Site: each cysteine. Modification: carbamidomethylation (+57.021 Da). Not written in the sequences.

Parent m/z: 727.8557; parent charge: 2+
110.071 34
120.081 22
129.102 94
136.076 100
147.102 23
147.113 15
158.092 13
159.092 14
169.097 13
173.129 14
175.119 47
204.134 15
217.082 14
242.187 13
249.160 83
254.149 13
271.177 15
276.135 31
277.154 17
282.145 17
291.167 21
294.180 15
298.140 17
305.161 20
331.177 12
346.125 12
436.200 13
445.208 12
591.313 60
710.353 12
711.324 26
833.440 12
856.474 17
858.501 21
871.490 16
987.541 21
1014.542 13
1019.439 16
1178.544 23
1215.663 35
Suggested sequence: LYSEEELPAEFK [0.90]
PTMs: none
Mass error: -0.6 ppm
Share of listed intensity explained: 46%
Bonds covered: 5 of 11
Protein's organism: Chlamydomonas reinhardtii
Observed mass: 1453.697 Da
Residues whose order the peaks leave open: L1-Y2, S3-E5, E6-L7, P8-E10
Peak labels:
m/z 120.081: Imm-F
m/z 129.102: y1-H2O
m/z 136.076: Imm-Y
m/z 147.113: y1
m/z 249.160: a2
m/z 277.154: b2
m/z 294.180: y2
m/z 298.140: internal PAE
m/z 346.125: internal SEE
m/z 445.208: internal PAEF
m/z 591.313: y5
m/z 833.440: y7

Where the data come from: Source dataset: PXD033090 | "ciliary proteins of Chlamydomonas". Organism(s): Chlamydomonas reinhardtii. Conditions of this sample: strain: 21gr (CC-1690, mt+); genotype: wild type; material: cilia. The peptides result from digestion with trypsin. Which instrument and fragmentation? Q Exactive HF and HCD.